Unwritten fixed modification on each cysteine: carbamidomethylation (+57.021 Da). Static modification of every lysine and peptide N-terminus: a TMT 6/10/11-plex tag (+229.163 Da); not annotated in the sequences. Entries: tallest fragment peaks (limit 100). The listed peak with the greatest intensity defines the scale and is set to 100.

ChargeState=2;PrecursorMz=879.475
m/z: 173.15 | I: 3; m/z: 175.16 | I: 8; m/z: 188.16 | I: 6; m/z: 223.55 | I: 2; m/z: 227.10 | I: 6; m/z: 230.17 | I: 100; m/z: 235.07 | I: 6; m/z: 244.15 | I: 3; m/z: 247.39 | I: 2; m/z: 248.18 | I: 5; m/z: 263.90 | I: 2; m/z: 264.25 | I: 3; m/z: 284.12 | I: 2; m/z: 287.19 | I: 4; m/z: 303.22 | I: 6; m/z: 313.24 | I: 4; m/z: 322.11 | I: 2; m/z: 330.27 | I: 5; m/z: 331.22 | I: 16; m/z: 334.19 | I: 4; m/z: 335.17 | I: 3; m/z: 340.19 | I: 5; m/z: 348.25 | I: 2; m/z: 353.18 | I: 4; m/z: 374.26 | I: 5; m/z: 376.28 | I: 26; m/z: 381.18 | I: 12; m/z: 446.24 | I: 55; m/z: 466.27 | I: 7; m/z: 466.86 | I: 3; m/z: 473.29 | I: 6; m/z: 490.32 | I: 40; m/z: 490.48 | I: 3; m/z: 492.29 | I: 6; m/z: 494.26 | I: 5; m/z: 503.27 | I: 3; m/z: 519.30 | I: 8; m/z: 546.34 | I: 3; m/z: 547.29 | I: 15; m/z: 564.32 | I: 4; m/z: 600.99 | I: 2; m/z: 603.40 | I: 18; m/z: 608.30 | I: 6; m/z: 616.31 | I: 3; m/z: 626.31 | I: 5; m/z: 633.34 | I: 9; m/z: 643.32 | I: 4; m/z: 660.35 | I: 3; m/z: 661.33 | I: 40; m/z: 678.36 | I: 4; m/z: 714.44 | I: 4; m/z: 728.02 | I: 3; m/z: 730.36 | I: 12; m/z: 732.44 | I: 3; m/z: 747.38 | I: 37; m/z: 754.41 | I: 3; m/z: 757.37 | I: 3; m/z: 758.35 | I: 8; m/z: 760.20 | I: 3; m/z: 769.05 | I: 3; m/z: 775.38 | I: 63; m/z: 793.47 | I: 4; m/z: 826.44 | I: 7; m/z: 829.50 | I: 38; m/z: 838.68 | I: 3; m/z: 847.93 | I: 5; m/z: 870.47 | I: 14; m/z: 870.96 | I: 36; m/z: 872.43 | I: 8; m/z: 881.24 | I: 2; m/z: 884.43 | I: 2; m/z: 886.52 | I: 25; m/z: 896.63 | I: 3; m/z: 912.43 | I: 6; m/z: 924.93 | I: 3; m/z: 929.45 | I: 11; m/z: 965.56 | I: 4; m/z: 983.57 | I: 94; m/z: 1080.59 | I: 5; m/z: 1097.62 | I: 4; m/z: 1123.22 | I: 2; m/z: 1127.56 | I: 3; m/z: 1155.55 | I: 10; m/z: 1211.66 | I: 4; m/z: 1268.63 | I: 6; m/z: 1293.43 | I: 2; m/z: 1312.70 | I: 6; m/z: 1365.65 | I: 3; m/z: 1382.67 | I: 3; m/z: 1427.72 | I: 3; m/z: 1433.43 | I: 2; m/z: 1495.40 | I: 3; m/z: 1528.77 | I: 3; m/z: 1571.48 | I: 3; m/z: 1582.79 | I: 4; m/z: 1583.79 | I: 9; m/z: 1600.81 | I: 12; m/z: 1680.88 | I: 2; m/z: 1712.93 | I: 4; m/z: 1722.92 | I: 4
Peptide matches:
#1 TDTNNPGPEINK | firm
Modified residues: only the fixed ones | Calculated mass: 1756.9361 Da | Residues whose order the peaks leave open: none
Fragment matches: 376.28 (y(1)), 490.32 (y(2)), 603.40 (y(3)), 732.44 (y(4)), 829.50 (y(5)), 886.52 (y(6)), 983.57 (y(7)), 492.29 (y(7)++), 1097.62 (y(8)), 1211.66 (y(9)), 1312.70 (y(10)), 1427.72 (y(11)), 331.22 (b(1)), 446.24 (b(2)), 547.29 (b(3)), 661.33 (b(4)), 775.38 (b(5)), 872.43 (b(6)), 929.45 (b(7)), 1155.55 (b(9)), 1268.63 (b(10)), 1382.67 (b(11)), 473.29 (y(2)-NH3), 714.44 (y(4)-H2O), 965.56 (y(7)-H2O), 1080.59 (y(8)-NH3), 643.32 (b(4)-H2O), 757.37 (b(5)-H2O), 758.35 (b(5)-NH3), 912.43 (b(7)-NH3), 1365.65 (b(11)-NH3), 303.22 (a(1)), 519.30 (a(3)), 633.34 (a(4)), 747.38 (a(5)), 1127.56 (a(9)), 870.47 (p-H2O++), 870.96 (p-NH3++), 227.10 (int. PE), 284.12 (int. GPE), 340.19 (int. PEI), 381.18 (int. PGPE), 494.26 (int. PGPEI), 608.30 (int. PGPEIN), 230.17 (cleaved tag)

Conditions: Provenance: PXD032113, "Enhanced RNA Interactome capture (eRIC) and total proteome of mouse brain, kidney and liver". In terms of species, the sample is from Mus musculus. The sample: strain: C57BL/6J; genotype: wild type. Proteins were digested with trypsin. These spectra were measured on Orbitrap Fusion Lumos.